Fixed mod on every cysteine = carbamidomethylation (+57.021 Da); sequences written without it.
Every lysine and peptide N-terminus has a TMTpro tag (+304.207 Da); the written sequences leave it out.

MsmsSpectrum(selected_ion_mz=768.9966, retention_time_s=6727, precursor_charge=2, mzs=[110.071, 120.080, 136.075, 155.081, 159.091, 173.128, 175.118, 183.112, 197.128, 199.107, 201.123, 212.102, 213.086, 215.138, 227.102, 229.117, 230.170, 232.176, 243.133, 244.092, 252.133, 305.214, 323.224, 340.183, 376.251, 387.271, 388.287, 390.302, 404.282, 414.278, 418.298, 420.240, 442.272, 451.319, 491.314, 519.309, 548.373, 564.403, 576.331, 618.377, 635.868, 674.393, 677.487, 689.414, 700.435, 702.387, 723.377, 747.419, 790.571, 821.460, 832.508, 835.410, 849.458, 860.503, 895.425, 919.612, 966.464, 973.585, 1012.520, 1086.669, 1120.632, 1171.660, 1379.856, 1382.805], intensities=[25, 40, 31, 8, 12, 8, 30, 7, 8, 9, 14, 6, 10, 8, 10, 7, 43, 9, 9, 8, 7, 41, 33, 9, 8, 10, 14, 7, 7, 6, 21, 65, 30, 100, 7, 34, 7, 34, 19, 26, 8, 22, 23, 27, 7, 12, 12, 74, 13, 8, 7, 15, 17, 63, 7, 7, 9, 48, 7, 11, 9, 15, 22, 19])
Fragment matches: y1 +K 451.319; y2 +I 564.403; y3 +L 677.487; y4 +L 790.571; y5 +E 919.612; b1 +D 420.240; b2 +V 519.309; b3 +V 618.377; b4 +E 747.419; b5 +L 860.503; b6 +L 973.585; b7 +I 1086.669; a2 491.314; a5 832.508; int VE-CO 201.123; int EL-CO 215.138; int VE 229.117; int EL 243.133; intact tag 305.214
Peptide: DVVELLIK (weak, 50%) / DVVELLLK (weak, 50%)
These differ only by I and L, which have the same mass.
Observed mass: 1535.979 Da

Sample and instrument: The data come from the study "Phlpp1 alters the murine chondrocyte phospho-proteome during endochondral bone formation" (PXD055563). The biological material was derived from Mus musculus. Sample details: material: chondrocytes; extract: total protein (unenriched); fraction: 10. The peptides come from proteins digested with trypsin. Instrument used: Orbitrap Fusion Lumos.